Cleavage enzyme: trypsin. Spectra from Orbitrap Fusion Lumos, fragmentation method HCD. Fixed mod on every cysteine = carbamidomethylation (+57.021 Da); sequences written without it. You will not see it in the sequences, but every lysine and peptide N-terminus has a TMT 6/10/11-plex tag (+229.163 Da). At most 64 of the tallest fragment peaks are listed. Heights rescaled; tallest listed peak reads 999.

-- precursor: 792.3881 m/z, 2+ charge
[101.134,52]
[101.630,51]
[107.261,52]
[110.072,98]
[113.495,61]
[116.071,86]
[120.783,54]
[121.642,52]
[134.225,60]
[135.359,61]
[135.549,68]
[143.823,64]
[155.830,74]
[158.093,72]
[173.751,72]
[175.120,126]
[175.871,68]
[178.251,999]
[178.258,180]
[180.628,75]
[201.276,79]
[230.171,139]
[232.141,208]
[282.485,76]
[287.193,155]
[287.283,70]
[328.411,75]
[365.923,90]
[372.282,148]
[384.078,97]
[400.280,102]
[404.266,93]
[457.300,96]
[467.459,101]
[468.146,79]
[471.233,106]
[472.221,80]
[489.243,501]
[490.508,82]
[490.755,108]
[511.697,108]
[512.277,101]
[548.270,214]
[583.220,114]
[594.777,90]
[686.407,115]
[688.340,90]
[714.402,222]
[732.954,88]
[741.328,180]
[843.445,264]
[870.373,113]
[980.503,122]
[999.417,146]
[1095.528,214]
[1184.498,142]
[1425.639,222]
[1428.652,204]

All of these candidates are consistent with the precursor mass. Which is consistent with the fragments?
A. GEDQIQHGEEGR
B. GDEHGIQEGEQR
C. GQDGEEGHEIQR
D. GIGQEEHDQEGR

GIGQEEHDQEGR (D). b and y ions matched in the spectrum: 3 for A, 5 for B, 2 for C and 16 for D.

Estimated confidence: 0.99
Explained peaks: imm. H (110.072); y1-NH3 (158.093); y1 (175.120); cleaved tag (230.171); y2 (232.141); b1 (287.193); a2 (372.282); b2 (400.280); b3 (457.300); y4-H2O (471.233); y4-NH3 (472.221); y4 (489.243); b7++ (490.755); b8++ (548.270); a5 (686.407); b5 (714.402); y6 (741.328); b6 (843.445); y7 (870.373); b7 (980.503); y8 (999.417); b8 (1095.528); y10 (1184.498)